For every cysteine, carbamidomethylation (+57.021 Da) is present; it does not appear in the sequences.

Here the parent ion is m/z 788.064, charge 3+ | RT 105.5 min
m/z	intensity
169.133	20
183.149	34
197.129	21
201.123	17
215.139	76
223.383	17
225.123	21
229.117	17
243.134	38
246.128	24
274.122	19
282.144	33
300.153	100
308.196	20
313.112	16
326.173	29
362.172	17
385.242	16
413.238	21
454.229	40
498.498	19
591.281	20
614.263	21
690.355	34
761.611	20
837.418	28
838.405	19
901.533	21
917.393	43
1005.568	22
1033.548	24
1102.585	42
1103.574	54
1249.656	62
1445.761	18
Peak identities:
917.39	y8
243.13	b2
300.15	b3
413.24	b4
1102.59	b10
1249.66	b11
1445.76	b13
225.12	b2-H2O
282.14	b3-H2O
215.14	a2
385.24	a4
169.13	internal-PV-CO
197.13	internal-PV
201.12	internal-ID-CO
229.12	internal-ID
246.13	internal-CI-CO
274.12	internal-CI
454.23	internal-LPEN
690.36	internal-PENHIV
Peptide call: (ac)-SLGLPENHIVFPVPIDQCIDG
Chance of being right: 0.40

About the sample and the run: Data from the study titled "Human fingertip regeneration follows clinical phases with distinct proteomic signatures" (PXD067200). The origin of the sample is Homo sapiens. Conditions of this sample: material: wound fluid; clinical group: fingertip amputation wound; treatment: silicone finger cap. Protease: trypsin. Recorded on Q Exactive HF.